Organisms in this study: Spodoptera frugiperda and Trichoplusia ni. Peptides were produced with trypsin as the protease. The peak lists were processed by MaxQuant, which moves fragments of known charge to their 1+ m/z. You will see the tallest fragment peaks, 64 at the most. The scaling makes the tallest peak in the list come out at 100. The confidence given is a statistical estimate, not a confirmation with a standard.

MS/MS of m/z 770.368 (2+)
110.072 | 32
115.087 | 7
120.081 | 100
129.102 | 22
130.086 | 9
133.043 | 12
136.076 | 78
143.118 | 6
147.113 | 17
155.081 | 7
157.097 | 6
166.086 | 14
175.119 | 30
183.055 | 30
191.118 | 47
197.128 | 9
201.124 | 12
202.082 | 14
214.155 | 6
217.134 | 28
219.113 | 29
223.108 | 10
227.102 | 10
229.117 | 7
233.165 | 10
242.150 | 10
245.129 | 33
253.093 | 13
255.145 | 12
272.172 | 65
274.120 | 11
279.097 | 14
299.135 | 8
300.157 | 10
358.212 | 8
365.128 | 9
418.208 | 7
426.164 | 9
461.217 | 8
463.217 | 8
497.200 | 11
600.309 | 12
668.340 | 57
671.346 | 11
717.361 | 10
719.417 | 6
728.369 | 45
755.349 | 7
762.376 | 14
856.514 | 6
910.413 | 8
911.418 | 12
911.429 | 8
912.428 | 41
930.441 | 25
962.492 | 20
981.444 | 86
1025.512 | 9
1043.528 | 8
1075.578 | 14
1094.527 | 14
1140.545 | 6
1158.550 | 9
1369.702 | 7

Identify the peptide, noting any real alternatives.
SNPFLPEC[Carbamidomethyl]LGSYR (99%)

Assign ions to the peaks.
imm. F: 120.08
y8+: 981.44
imm. Y: 136.08
y1+: 175.12
y9+: 1094.53
b2+: 202.08
imm. C(cam): 133.04
b3+: 299.14
int(PFL): 358.21
y6+: 755.35

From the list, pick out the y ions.
y1, y6, y8 and y9.

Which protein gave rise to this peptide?
NPC intracellular cholesterol transporter 1 isoform X1 (LOC118272229, A0A9R0DMH8, Spodoptera frugiperda), residues 548 to 560 (not unique: other genes encoding it, 1).